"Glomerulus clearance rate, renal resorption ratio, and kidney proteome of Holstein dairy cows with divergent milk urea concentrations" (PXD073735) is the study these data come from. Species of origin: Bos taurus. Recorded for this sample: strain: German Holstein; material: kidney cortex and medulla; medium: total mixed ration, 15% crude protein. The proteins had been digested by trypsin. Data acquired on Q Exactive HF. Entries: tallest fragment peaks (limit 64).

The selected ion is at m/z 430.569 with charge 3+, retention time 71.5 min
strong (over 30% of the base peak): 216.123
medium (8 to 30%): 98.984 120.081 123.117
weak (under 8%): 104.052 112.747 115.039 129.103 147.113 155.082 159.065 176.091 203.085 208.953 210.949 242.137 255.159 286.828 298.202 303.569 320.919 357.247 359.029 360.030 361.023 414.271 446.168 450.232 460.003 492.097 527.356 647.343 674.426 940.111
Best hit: MAENLGFLGPLK (secure, 99%)
Modifications: none | Molecular formula: C59H96N14O16S | Calculated mass: 1288.6849 Da | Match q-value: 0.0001
Peak labels: 120.081 imm(F); 414.271 y4; 527.356 y5; 104.052 imm(M); 147.113 y1; 203.085 b2; 129.103 y1-H2O; 357.247 y3; 674.426 y6; 446.168 b4